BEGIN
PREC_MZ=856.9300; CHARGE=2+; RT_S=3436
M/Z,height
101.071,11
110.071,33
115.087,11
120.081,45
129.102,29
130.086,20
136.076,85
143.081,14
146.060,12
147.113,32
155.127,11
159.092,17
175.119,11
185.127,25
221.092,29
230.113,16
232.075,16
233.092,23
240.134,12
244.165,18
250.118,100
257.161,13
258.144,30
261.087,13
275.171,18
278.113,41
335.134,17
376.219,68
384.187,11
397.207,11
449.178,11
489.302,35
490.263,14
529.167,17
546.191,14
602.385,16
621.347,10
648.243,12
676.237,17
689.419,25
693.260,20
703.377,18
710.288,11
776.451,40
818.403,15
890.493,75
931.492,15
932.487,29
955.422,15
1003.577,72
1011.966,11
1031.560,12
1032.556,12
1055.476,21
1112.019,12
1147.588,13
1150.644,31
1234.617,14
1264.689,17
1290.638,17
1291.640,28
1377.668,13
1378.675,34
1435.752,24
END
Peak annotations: 147.113 y1+, 275.171 y2+, 376.219 y3+, 489.302 y4+, 602.385 y5+, 689.419 y6+, 776.451 y7+, 890.493 y8+, 1003.577 y9+, 1150.644 y10+, 1264.689 y11+, 1435.752 y13+, 278.113 b2+, 335.134 b3+, 449.178 b4+, 710.288 b6+, 129.102 y1-H2O+, 130.086 y1-NH3+, 257.161 y2-H2O+, 258.144 y2-NH3+, 261.087 b2-NH3+, 546.191 b5-NH3+, 693.260 b6-NH3+, 250.118 a2+, 221.092 int(YG), 230.113 int(TQ), 101.071 immonium Q, 120.081 immonium F, 136.076 immonium Y
Proposed peptide: NYGNNFLNSSLLTQK
Estimated confidence: near certain
Also possible: none
Chemical formula: C75H117N21O25
Precursor error: -4.4 ppm
Share of listed intensity explained: 63%
Bonds covered: 13 of 14
Protein match: Zinc finger protein 845 (ZNF845, Q96IR2)
Precursor neutral mass: 1711.845 Da

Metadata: The specimen is from Homo sapiens. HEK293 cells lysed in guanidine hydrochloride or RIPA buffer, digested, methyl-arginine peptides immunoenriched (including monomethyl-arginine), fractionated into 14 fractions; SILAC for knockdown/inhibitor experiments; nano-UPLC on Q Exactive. Sample details: strain: HEK293; material: cells; extract: total proteome; method: SILAC labelling; fraction: 02. Digested with trypsin. The spectra were recorded with HCD fragmentation.